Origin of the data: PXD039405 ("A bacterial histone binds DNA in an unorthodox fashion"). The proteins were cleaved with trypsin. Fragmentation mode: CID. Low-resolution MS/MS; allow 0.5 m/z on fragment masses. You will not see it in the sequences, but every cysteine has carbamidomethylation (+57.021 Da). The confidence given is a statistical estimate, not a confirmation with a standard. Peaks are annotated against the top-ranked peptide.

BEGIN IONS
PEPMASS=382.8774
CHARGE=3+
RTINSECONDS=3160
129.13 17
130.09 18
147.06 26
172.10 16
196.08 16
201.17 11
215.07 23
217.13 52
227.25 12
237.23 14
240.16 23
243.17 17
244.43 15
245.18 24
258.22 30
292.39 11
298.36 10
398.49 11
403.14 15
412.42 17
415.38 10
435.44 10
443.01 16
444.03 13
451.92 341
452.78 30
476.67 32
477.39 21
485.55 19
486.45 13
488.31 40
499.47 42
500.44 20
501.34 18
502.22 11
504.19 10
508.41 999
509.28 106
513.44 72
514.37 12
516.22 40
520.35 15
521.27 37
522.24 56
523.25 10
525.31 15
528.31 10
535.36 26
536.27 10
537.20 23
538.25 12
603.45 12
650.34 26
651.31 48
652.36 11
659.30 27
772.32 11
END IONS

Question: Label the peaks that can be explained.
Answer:
147.06,y1 +K
488.31,y4 +LVE
451.92,y7^2 +REE
508.41,y8^2 +L
245.18,b2 +ML
659.30,b5 +REE
258.22,y2-H2O
217.13,a2

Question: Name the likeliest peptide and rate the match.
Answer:
#1 MLREELVEK (prob. 99%)

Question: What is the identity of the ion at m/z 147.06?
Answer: The peak at m/z 147.06 belongs to y1, i.e. the last residue (K), charge 1+.

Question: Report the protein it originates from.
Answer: Phosphoenolpyruvate synthase (ppsA, Q6MIK2, Bdellovibrio bacteriovorus), residues 232 to 240.

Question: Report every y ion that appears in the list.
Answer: y1, y4, y7 and y8.